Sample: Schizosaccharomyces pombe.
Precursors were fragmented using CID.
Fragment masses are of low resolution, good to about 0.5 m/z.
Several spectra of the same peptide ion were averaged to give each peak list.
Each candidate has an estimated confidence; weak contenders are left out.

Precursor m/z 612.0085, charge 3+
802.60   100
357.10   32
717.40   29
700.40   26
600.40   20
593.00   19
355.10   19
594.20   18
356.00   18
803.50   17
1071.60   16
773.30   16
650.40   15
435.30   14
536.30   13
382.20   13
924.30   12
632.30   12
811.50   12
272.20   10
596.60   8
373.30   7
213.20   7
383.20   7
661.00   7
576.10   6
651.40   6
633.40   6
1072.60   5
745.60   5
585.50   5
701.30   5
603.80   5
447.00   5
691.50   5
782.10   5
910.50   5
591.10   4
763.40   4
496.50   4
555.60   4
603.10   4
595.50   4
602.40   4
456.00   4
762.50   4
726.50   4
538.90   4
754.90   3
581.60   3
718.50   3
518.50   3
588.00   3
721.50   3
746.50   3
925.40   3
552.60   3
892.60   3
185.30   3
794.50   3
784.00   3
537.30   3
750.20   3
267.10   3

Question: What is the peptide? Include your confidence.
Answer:
- IVGILEDAIFLNTYPR: 99%

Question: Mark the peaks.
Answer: 272.20 (y2), 435.30 (y3), 536.30 (y4), 650.40 (y5), 763.40 (y6), 382.20 (y6²⁺), 910.50 (y7), 726.50 (y12²⁺), 213.20 (b2), 496.50 (b5), 1071.60 (b10), 593.00 (b11²⁺), 700.40 (b13²⁺), 782.10 (b14²⁺), 632.30 (y5-H2O), 717.40 (y12-H2O²⁺), 802.60 (y14-H2O²⁺), 811.50 (b8 or y14²⁺), 537.30 (y4+i), 651.40 (y5+i), 1072.60 (b10+i)

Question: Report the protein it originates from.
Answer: Exosome complex component rrp46 (rrp46, O42894), residues 67 to 82.

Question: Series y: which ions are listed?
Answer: y2, y3, y4, y5, y6, y7 and y12.

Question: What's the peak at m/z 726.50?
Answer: The ion at m/z 726.50 is y12²⁺, corresponding to the last 12 residues (LEDAIFLNTYPR), charge 2+.

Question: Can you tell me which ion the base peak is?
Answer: m/z 802.60 is identified as y14-H2O²⁺, representing the last 14 residues (GILEDAIFLNTYPR), charge 2+ after loss of water.